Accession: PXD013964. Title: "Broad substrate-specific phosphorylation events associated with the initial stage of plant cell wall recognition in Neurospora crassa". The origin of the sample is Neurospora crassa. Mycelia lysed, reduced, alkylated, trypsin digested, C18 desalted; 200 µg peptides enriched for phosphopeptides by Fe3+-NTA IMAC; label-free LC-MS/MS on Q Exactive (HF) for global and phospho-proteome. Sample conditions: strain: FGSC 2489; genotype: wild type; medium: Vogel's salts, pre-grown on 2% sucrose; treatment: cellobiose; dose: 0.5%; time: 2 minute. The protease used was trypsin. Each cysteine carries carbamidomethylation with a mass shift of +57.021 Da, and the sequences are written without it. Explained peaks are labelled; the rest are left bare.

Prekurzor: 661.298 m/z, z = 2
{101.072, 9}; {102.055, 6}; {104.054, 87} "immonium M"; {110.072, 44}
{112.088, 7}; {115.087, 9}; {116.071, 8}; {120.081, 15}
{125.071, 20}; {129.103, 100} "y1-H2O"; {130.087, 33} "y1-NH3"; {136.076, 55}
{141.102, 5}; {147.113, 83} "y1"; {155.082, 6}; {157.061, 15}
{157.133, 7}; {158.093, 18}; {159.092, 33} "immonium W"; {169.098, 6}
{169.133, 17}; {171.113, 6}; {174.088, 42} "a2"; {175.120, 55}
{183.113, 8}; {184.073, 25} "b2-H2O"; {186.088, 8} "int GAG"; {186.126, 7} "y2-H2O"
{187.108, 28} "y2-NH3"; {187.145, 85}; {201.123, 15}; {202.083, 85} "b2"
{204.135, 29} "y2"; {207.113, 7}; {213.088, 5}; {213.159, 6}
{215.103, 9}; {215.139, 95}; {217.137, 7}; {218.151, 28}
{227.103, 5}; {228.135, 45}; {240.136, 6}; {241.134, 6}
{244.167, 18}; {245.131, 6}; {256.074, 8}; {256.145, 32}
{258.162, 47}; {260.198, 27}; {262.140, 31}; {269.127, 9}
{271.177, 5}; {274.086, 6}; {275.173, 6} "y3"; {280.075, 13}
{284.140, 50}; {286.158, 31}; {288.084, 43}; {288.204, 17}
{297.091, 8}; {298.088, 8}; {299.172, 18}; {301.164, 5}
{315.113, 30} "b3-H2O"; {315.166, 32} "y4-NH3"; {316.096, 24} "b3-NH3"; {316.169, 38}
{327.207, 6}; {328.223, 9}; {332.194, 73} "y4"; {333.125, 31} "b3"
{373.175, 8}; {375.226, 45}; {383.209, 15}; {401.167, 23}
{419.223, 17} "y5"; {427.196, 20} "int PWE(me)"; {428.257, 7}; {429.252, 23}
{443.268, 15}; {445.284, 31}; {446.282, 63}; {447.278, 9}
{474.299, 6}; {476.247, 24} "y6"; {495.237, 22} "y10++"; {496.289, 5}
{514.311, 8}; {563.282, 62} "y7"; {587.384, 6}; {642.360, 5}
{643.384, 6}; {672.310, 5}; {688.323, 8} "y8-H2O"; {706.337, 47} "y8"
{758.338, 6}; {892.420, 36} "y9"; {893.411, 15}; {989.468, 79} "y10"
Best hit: NSMPWE(me)SGSGAGK (fairly high)
PTMs: methylation on E6; Formula: C55H84N16O20S; Intensity explained: 44%; From protein: Uncharacterized protein (NCU02016, Q7SFL6); Location: 70-82; Precursor neutral mass: 1320.581 Da; Order not fixed by the main ion series: N1-S2